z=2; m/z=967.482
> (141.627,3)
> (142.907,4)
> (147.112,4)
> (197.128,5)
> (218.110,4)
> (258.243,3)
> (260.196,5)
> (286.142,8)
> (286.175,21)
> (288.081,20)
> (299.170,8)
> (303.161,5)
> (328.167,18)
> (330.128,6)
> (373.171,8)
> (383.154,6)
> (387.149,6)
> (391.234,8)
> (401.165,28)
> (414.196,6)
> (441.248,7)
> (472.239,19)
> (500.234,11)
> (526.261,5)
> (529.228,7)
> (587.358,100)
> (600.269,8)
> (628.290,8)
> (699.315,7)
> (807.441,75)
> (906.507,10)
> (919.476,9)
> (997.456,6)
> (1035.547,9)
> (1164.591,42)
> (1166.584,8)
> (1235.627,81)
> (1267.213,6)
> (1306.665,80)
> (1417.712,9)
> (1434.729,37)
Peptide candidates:
#1 VDDGLQAAEEVGYPVMIK - 0.99
Calculated mass: 1932.9503 Da
Intensity explained: 82%
Bonds covered: 13 of 17
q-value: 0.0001
Source protein: Acetyl-CoA carboxylase 1 (ACACA, Q13085)
Protein positions: 294-311
Protein's organism: Homo sapiens
Neutral mass: 1932.949 Da
Specificity: one end was not made by the enzyme
Interpreted peaks: 147.112 y1 | 197.128 int PV | 260.196 y2 | 288.081 int DDG | 299.170 int GLQ | 328.167 int PVM | 330.128 b3 | 387.149 b4 | 391.234 y3 | 401.165 int DDGL | 414.196 int DGLQ | 441.248 int PVMI | 472.239 a5 | 500.234 b5 | 587.358 y5 | 628.290 b6 | 807.441 y7 | 906.507 y8 | 1035.547 y9 | 1164.591 y10 | 1235.627 y11 | 1306.665 y12 | 1434.729 y13

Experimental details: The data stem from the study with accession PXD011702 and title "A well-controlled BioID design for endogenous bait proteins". Sample origin: Homo sapiens. Conditions of this sample: strain: HCT116; material: cells; treatment: doxorubicin and biotin; dose: doxorubicin 1 µM; biotin 50 µM; time: 24 h; medium: McCoy's 5A with dialyzed FBS; extract: streptavidin enrichment of biotinylated proteins. Protease for the digest: trypsin. The instrument used was Q Exactive. The software merged each recognised isotope cluster into one peak at charge 1.